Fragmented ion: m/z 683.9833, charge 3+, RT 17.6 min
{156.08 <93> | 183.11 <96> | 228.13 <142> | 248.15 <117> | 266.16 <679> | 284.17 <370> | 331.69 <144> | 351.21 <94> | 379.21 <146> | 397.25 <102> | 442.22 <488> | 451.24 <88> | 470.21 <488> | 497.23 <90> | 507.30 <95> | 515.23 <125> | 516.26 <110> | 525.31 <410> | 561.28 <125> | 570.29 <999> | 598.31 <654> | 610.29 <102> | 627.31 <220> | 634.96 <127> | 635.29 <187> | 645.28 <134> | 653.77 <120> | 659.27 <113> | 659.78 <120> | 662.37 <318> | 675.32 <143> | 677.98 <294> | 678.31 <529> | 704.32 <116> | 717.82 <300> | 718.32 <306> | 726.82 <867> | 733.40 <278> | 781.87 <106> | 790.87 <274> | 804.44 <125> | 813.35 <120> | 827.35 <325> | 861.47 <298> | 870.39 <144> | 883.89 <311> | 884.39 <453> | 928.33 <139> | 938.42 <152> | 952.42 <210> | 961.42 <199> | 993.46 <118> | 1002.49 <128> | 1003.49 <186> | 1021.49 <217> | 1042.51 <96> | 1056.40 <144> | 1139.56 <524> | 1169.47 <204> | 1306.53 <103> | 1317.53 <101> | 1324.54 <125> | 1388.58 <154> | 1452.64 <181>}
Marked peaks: {"266.16": "y2-H2O", "284.17": "y2", "331.69": "y6++", "379.21": "HGAL internal", "397.25": "y3", "442.22": "a4", "451.24": "GQHK internal", "470.21": "b4", "515.23": "b9++", "525.31": "y5", "598.31": "b5", "634.96": "y18+++", "659.27": "b12++", "659.78": "b12++ M+1", "662.37": "y6", "677.98": "precursor-H2O+++", "678.31": "precursor-NH3+++", "717.82": "y14-H2O++", "718.32": "y14-NH3++", "726.82": "y14++", "733.40": "y7", "781.87": "y15-H2O++", "790.87": "y15++", "804.44": "y8", "827.35": "b16++", "861.47": "y9", "883.89": "b17++", "884.39": "b17++ M+1", "952.42": "b18++", "1021.49": "y10", "1317.53": "b12", "1388.58": "b13", "1452.64": "y14"}
Top hit: FGQHKPSSC(+57.02)C(+57.02)GAAHGALHK [near certain]
Mods: carbamidomethylation on C9 and carbamidomethylation on C10
Elemental formula: C86H132N30O25S2
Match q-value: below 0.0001
Protein: Limiting CO2-inducible protein B/C beta carbonyic anhydrase domain-containing protein (Fjoh_4605, A5FB11)
Residues: 120-138
Organism: Flavobacterium johnsoniae
Neutral mass: 2048.928 Da
Residues whose order the peaks leave open: G2-H4, P6-C9, G15-A16

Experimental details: The sample is from Flavobacterium johnsoniae UW101. Sample details: strain: UW101; material: soluble fraction; extract: SDS-PAGE gel bands, trypsin digest. The enzyme used for digestion was trypsin. The peptides were measured on Orbitrap Fusion Lumos.